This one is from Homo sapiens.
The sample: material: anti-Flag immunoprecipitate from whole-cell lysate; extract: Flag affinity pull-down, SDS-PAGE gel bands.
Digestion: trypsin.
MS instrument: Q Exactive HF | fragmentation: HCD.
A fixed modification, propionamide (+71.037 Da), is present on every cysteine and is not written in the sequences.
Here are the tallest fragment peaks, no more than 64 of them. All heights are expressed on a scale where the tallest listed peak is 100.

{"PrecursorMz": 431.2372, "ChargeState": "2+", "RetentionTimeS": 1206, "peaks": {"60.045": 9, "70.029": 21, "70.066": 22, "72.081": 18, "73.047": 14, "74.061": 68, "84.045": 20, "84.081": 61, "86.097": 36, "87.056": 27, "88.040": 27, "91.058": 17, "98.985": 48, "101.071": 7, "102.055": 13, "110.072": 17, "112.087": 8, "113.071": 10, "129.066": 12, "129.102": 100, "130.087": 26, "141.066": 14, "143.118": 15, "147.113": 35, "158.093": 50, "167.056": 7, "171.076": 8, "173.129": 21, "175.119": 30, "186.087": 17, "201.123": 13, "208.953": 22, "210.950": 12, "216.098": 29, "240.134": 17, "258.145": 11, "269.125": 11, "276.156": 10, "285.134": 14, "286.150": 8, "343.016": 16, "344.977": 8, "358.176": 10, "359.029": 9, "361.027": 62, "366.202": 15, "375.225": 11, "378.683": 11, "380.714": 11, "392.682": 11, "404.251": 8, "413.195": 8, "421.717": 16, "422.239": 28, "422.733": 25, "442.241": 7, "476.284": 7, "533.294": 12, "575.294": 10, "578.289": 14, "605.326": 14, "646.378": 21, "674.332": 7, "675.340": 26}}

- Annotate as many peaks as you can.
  {"147.113": "y1 +K", "276.156": "y2 +E", "404.251": "y3 +K", "533.294": "y4 +E", "646.378": "y5 +L", "380.714": "y6^2 +N", "216.098": "b2 +TN", "129.102": "y1-H2O", "130.087": "y1-NH3", "258.145": "y2-H2O", "74.061": "a1", "84.045": "E-H2O immonium", "84.081": "K-NH3 immonium", "86.097": "L/I immonium", "87.056": "N immonium", "102.055": "E immonium"}

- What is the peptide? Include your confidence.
    TNLEKEK [confident, 99%]

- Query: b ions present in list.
  b2.

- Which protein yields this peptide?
  Putative tyrosine carboxypeptidase MATCAP2 (MATCAP2, Q8NCT3), residues 245 to 251 (other genes whose proteins hold it: 1).

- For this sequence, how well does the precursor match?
  theoretical_mz=431.2374; error=-0.6 ppm.

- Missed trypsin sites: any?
  1 left uncut: after K5.